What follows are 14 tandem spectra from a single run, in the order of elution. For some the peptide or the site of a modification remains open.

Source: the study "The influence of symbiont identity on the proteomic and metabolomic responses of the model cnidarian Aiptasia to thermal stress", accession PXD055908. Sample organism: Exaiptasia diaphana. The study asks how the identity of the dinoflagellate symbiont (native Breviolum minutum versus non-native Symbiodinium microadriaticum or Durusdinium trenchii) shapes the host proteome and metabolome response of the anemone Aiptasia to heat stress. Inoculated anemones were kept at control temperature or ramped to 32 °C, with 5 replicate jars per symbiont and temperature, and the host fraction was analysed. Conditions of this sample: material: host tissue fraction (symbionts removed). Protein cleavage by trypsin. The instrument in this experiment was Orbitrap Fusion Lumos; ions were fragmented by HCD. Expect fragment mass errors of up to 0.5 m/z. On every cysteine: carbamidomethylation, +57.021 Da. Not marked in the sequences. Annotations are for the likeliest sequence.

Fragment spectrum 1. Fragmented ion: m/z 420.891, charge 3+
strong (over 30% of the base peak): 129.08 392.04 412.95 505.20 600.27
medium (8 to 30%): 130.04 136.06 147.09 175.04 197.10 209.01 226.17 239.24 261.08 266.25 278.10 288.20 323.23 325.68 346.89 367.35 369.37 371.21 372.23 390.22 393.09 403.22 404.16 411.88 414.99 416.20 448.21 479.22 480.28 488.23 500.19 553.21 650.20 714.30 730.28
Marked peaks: y1 175.04, y2 288.20, y4^2 266.25, y6^2 367.35, b6 730.28, a3 371.21
Peptide call: LREESDDKIR
P(correct): 0.85
Runners-up: none
Molecular formula: C51H89N17O20; Theoretical neutral mass: 1259.6470 Da; Cleavages seen: 4 of 9; Stretches of unproven order: L1-E4, S5-D6, D7-K8

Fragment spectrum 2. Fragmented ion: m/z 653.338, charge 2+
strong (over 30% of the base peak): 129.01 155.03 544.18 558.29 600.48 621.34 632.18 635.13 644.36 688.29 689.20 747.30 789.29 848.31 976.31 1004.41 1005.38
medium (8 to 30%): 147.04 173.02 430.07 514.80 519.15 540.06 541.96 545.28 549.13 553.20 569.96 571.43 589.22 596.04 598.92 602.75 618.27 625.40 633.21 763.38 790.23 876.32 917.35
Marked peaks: y1 147.04, y6 688.29, y7 789.29, y8 917.35, y9 1004.41, y10^2 553.20, b6 618.27, y1-H2O 129.01, a2 173.02, prec-H2O^2 644.36, y6 isotope 689.20, y7 isotope 790.23
Peptide call: LSTSQTPTNQTK
P(correct): 0.95
Runners-up: none
Molecular formula: C53H92N16O22; Theoretical neutral mass: 1304.6572 Da; Cleavages seen: 6 of 11; Stretches of unproven order: L1-S2, P7-T11

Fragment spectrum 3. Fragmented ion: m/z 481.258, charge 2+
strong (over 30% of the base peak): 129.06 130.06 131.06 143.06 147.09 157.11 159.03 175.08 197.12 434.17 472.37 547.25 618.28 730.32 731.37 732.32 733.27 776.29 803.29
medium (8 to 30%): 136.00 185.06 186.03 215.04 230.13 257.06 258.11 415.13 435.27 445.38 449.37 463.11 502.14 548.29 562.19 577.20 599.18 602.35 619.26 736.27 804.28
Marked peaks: y1 175.08, y4 434.17, y5 547.25, y6 618.28, y7 732.32, y8 803.29, b2 159.03, b3 230.13, b5 415.13, y1-H2O 157.11, a2 131.06, prec-H2O^2 472.37, y4 isotope 435.27, y5 isotope 548.29, y6 isotope 619.26, y7 isotope 733.27, y8 isotope 804.28
Peptide call: SAANAITSAR
P(correct): 0.95
Runners-up: none
Molecular formula: C38H68N14O15; Theoretical neutral mass: 960.4989 Da; Cleavages seen: 6 of 9; Stretches of unproven order: S1-A2, T7-A9

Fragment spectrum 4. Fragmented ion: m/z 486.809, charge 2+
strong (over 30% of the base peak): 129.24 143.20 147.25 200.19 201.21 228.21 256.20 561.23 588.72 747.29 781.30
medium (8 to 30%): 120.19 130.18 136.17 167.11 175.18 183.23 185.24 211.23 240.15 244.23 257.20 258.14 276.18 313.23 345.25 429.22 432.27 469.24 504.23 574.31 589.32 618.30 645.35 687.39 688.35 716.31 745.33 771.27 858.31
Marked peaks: y1 147.25, y2 276.18, y4 504.23, y6 745.33, b2 228.21, b4 469.24, y1-H2O 129.24, y2-H2O 258.14, b2-NH3 211.23, a2 200.19, a3 313.23
Peptide call: KVIKIDEK
P(correct): 0.50
Runners-up: none

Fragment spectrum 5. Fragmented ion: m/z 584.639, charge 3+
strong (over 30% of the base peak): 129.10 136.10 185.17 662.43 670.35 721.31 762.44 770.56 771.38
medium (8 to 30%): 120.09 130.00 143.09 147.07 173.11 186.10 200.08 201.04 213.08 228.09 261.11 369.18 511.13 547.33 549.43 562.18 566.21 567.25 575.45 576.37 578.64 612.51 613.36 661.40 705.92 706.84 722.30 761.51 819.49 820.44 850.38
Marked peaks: y1 147.07, y3 261.11, y5 511.13, y7 721.31, y10^2 562.18, y12^2 670.35, y14^2 770.56, b2 213.08, y1-H2O 129.10, y12-H2O^2 661.40, a2 185.17, b11-H2O^2 or y11^2 612.51, prec-H2O^3 578.64, immonium Y 136.10, y7 isotope 722.30
Peptide call: IVSLDTCNKPLSYGGK
P(correct): 0.99
Runners-up: none
Molecular formula: C76H126N20O25S; Theoretical neutral mass: 1750.8924 Da; Cleavages seen: 7 of 15; Stretches of unproven order: I1-V2, S3-L4, D5-T6, C7-K9, P10-L11, S12-Y13

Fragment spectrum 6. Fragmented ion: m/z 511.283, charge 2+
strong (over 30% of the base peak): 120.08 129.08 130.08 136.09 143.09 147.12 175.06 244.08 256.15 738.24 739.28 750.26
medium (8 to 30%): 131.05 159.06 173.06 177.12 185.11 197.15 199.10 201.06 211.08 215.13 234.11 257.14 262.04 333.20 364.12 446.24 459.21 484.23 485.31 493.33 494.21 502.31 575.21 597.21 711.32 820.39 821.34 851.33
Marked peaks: nothing assigned
Peptide call: no reliable match

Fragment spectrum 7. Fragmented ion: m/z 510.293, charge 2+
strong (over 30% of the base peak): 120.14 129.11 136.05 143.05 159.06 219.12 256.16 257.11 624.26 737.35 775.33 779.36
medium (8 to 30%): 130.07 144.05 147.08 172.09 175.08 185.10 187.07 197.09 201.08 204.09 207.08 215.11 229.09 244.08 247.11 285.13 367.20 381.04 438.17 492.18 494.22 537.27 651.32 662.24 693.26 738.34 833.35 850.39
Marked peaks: y1 147.08, y2 244.08, y4 492.18, y7 833.35, b2 187.07, y1-H2O 129.11, a2 159.06, immonium F 120.14
Peptide call: SVEVLFTPK
P(correct): 0.40
Runners-up: none

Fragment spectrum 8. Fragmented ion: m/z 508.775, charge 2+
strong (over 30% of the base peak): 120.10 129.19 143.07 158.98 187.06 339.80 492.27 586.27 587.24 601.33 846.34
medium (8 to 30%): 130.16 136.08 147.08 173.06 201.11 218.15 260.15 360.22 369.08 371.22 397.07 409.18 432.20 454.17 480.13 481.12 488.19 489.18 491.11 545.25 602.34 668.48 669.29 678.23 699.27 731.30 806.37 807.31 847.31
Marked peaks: y1 147.08, y2 218.15, y4 432.20, y5 545.25, y6 731.30, b2 187.06, y2-NH3 201.11, b4-H2O 454.17
Peptide call: EGVWIVDAK
P(correct): 0.95
Runners-up: none
Molecular formula: C47H73N11O14; Theoretical neutral mass: 1015.5338 Da; Cleavages seen: 6 of 8; Stretches of unproven order: E1-G2, V6-D7

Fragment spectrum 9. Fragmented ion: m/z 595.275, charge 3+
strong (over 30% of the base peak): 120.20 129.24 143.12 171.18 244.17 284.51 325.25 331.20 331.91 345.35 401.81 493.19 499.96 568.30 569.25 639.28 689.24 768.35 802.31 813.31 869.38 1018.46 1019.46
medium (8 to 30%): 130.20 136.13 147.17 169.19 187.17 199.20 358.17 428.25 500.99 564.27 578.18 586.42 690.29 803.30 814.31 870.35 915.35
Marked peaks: y6 813.31, y8^2 493.19, b2 171.18, a2 143.12, a5 428.25, immonium F 120.20, y6 isotope 814.31
Peptide call: LGVADVDEGDPFPCHR
P(correct): 0.70
Runners-up: none

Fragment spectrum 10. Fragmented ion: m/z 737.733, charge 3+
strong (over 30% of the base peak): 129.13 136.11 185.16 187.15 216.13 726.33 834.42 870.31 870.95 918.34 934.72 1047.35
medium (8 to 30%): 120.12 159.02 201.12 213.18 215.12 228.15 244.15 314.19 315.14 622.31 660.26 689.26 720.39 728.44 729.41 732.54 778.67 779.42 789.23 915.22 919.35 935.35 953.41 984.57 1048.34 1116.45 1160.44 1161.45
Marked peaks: y7 726.33, y9 953.41, y10 1116.45, y14^2 778.67, b2 213.18, b17^2 915.22, y1-H2O 129.13, y2-H2O 228.15, y9-H2O 935.35, a2 185.16, immonium Y 136.11
Peptide call: IVSQVQPTEIYNLGAQSHVK
P(correct): 0.90
Runners-up: none
Molecular formula: C98H159N27O31; Theoretical neutral mass: 2210.1695 Da; Cleavages seen: 6 of 19; Stretches of unproven order: I1-V2, S3-Q6, P7-I10, N12-L13, G14-S17, H18-K20

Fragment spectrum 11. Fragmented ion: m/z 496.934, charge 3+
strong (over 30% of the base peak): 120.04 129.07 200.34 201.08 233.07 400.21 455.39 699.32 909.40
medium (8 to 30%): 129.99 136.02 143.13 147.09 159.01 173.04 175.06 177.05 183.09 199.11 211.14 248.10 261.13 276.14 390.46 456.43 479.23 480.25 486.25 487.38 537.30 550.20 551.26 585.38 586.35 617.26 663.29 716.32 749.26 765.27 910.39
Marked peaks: y1 175.06, y3 400.21, y3^2 201.08, y5 586.35, y6 699.32, y8 909.40, y8^2 455.39, y9^2 537.30, y10^2 585.38, y12^2 716.32, b2 173.04, immonium F 120.04, immonium Y 136.02, y8 isotope 910.39
Peptide call: GDFPYPIIADPKR
P(correct): 0.99
Runners-up: none
Molecular formula: C70H105N17O19; Theoretical neutral mass: 1487.7773 Da; Cleavages seen: 9 of 12; Stretches of unproven order: P6-I7, A9-D10, P11-K12

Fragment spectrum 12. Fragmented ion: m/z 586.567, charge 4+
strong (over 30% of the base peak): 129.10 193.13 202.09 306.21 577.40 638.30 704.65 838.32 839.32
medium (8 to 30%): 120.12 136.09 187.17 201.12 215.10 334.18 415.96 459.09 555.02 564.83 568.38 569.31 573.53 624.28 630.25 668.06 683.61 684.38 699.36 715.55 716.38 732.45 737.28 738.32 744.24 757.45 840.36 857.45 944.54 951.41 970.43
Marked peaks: y7^2 415.96, y12^2 715.55, y16^2 944.54, y16^3 630.25, y19^3 744.24, b2 215.10, b13^2 757.45, y1-H2O 129.10, y6-H2O 699.36, a2 187.17
Peptide call: LTQLTEDLKQLDDLKAENQK
P(correct): 0.60
Runners-up: none

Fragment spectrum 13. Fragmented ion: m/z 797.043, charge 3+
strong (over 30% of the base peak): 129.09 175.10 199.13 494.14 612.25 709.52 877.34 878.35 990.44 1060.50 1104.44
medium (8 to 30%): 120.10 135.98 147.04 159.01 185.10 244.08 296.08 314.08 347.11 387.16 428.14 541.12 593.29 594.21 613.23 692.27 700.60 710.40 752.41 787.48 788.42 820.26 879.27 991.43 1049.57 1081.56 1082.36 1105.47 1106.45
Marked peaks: nothing assigned
Peptide call: not identified

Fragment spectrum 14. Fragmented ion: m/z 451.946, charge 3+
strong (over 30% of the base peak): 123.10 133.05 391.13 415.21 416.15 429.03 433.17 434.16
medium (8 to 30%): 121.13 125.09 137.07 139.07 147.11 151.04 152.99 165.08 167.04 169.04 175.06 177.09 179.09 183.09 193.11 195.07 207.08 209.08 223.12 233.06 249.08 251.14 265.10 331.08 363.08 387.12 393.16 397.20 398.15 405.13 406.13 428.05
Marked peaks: nothing assigned
Peptide call: no reliable match